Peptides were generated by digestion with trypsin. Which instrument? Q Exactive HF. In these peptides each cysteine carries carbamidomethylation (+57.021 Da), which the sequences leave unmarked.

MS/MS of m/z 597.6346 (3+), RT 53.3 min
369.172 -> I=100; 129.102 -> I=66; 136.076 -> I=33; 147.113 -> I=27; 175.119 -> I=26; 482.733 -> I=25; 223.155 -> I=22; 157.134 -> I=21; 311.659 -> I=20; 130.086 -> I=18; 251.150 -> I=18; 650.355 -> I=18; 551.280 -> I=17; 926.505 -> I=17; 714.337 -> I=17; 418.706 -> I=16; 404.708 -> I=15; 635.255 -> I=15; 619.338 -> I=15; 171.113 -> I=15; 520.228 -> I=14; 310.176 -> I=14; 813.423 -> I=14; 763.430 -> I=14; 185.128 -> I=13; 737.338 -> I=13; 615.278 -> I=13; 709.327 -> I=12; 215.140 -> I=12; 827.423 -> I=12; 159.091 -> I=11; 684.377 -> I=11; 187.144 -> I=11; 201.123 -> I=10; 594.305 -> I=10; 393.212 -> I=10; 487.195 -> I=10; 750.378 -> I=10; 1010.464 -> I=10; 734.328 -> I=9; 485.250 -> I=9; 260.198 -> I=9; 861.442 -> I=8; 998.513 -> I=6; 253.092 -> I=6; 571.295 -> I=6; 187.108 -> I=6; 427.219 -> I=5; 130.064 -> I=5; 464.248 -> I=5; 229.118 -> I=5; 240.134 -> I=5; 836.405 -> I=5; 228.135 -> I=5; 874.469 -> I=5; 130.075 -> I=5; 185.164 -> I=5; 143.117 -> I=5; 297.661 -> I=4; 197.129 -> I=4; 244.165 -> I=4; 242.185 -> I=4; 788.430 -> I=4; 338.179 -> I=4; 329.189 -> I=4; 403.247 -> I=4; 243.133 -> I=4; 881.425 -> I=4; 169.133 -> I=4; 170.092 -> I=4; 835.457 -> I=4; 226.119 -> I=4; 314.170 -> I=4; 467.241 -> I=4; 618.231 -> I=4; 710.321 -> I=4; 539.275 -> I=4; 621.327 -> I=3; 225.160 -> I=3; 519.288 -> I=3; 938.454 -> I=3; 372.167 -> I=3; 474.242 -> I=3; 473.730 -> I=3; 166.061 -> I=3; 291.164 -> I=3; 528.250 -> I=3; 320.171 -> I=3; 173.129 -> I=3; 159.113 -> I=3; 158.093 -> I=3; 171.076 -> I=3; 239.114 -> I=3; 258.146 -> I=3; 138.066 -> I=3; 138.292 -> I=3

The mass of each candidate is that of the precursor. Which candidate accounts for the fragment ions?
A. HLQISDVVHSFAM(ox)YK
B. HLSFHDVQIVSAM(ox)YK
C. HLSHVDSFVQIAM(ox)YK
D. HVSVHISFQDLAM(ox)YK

Chosen: B (HLSFHDVQIVSAM(ox)YK). Match counts for b and y ions: 5 for A, 17 for B, 6 for C and 4 for D.

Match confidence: 99%
Labelled peaks: 129.102 -> y1-H2O, 130.086 -> y1-NH3, 136.076 -> Y immonium, 147.113 -> y1, 223.155 -> a2, 240.134 -> VSA-H2O internal, 243.133 -> b4²⁺, 251.150 -> b2, 258.146 -> VSA internal, 310.176 -> y2, 311.659 -> b5²⁺, 320.171 -> b3-H2O, 338.179 -> b3, 369.172 -> b6²⁺, 372.167 -> SFH internal, 393.212 -> y3-CH4SO, 418.706 -> b7²⁺, 464.248 -> y4-CH4SO, 467.241 -> b4-H2O, 473.730 -> b8-H2O²⁺, 482.733 -> b8²⁺, 485.250 -> b4, 487.195 -> SFHD internal, 528.250 -> y4, 539.275 -> b9²⁺, 551.280 -> y5-CH4SO, 615.278 -> y5, 714.337 -> y6, 737.338 -> b6, 763.430 -> y7-CH4SO, 827.423 -> y7, 836.405 -> b7, 938.454 -> y8-NH3